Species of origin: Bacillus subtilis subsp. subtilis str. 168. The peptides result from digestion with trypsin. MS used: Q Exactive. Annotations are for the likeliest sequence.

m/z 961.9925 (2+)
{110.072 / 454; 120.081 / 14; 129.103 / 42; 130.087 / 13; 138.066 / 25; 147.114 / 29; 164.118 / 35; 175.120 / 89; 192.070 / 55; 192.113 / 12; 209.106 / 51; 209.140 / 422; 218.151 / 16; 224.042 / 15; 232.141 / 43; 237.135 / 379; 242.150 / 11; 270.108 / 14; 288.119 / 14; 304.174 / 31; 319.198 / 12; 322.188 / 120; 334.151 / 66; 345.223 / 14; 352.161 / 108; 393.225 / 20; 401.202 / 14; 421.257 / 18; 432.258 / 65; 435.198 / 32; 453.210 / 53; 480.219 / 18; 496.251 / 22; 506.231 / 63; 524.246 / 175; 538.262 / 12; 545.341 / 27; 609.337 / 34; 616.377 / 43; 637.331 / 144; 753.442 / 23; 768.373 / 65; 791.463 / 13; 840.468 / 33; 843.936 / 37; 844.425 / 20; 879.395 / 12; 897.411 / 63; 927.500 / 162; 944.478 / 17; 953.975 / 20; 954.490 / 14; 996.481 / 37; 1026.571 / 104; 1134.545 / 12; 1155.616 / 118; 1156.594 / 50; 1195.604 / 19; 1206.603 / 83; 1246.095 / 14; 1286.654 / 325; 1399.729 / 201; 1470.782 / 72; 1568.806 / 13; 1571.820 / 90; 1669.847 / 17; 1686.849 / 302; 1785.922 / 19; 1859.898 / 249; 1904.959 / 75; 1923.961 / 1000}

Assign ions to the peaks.
175.12 y1
232.14 y2
345.22 y3
432.26 y4
545.34 y5
616.38 y6
753.44 y7
840.47 y8
927.50 y9
1026.57 y10
1155.62 y11
1286.65 y12
1399.73 y13
1470.78 y14
1571.82 y15
1686.85 y16
843.94 y16^2
1785.92 y17
237.14 b2
352.16 b3
453.21 b4
524.25 b5
637.33 b6
768.37 b7
897.41 b8
996.48 b9
334.15 b3-H2O
435.20 b4-H2O
506.23 b5-H2O
879.40 b8-H2O
209.14 a2
496.25 a5
609.34 a6
270.11 internal-DTA-H2O
288.12 internal-DTA
322.19 internal-HAL
401.20 internal-DTAI
110.07 H immonium

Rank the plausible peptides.
#1 HVDTAIMEVSSHALSLGR - confident, 99%

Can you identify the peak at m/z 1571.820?
You are looking at y15 at m/z 1571.820, which corresponds to the last 15 residues (TAIMEVSSHALSLGR), charge 1+.

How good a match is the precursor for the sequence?
The expected m/z is 961.9913, making the error +1.3 ppm.

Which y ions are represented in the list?
y1, y2, y3, y4, y5, y6, y7, y8, y9, y10, y11, y12, y13, y14, y15, y16 and y17.